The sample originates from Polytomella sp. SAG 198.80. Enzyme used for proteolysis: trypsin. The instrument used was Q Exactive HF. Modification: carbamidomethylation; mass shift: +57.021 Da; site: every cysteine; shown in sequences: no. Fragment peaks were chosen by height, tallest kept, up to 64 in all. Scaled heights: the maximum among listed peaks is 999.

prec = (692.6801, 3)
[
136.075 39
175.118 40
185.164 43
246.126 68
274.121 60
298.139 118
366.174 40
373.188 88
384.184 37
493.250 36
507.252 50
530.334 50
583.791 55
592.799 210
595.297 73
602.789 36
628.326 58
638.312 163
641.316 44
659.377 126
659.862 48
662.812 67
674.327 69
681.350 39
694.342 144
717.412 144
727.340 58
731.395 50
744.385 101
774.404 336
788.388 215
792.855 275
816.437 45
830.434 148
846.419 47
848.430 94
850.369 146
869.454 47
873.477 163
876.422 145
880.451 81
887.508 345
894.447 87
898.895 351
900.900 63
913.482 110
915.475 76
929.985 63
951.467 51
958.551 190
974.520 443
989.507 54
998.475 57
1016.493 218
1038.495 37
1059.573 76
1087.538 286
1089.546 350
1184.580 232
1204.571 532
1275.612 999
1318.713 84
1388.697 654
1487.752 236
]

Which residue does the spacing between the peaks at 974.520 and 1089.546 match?
The difference is 115.026, which corresponds to aspartate (D), residue mass 115.027.

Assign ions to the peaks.
175.12 [y1 +R], 530.33 [y4 +NKI], 659.38 [y5 +E], 774.40 [y6 +D], 873.48 [y7 +V], 974.52 [y8 +T], 1089.55 [y9 +D], 1204.57 [y10 +D], 602.79 [y10^2+], 1275.61 [y11 +A], 638.31 [y11^2+], 1388.70 [y12 +L], 1487.75 [y13 +V], 744.39 [y13^2+], 951.47 [b17^2+], 298.14 [b3-18], 246.13 [internal CI-28], 274.12 [internal CI], 373.19 [internal VCI]

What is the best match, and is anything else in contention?
DTVCIVLADDTVDENKIR
Assignment confidence: confident

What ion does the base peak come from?
m/z 1275.612: y11, the last 11 residues (ADDTVDENKIR), charge 1+.

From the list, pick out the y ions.
y1, y4, y5, y6, y7, y8, y9, y10, y11, y12 and y13.